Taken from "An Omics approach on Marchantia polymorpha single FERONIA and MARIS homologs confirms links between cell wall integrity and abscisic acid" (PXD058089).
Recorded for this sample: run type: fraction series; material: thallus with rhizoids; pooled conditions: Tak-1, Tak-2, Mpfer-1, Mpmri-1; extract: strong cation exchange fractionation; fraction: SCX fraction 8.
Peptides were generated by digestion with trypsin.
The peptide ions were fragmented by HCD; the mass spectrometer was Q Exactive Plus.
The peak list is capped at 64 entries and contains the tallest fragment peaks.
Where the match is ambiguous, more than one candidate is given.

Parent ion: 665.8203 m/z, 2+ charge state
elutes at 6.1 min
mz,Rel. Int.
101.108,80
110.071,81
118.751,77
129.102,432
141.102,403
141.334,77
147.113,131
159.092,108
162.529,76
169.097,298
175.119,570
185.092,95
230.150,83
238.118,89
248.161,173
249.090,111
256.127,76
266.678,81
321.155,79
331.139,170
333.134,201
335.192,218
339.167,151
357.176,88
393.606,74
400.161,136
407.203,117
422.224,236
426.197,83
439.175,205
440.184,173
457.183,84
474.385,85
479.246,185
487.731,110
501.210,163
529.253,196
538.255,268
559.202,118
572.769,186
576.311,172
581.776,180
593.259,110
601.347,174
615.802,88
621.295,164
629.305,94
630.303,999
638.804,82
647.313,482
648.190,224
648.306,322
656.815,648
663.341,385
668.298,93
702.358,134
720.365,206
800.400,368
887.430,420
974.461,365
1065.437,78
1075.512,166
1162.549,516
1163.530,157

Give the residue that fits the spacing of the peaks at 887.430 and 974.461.
The observed gap, 87.031, agrees with the residue mass of serine (S), 87.032.

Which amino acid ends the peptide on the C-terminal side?
R = arginine.

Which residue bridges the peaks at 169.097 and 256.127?
The spacing of 87.030 matches serine (S), whose residue mass is 87.032.

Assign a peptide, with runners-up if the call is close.
APSTSSHSSSQVR
Confidence: very high
Next best: none close

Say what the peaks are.
y1 at 175.119 | y5 at 576.311 | y6 at 663.341 | y7 at 800.400 | y8 at 887.430 | y9 at 974.461 | y9^2+ at 487.731 | y10 at 1075.512 | y10^2+ at 538.255 | y11 at 1162.549 | y11^2+ at 581.776 | y12^2+ at 630.303 | b2 at 169.097 | b3 at 256.127 | b4 at 357.176 | b7 at 668.298 | y10-H2O^2+ at 529.253 | y11-H2O^2+ at 572.769 | y12-H2O^2+ at 621.295 | b3-H2O at 238.118 | b4-H2O at 339.167 | b5-H2O at 426.197 | a2 at 141.102 | prec-H2O^2+ at 656.815 | internal-PS at 185.092 | H immonium at 110.071

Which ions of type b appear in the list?
b2, b3, b4 and b7.

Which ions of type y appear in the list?
y1, y5, y6, y7, y8, y9, y10, y11 and y12.

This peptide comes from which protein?
Uncharacterized protein (AXG93_1713s1100, A0A176VQZ3), residues 1361 to 1373; it is shared, with other genes numbering 1.

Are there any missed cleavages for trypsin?
Zero.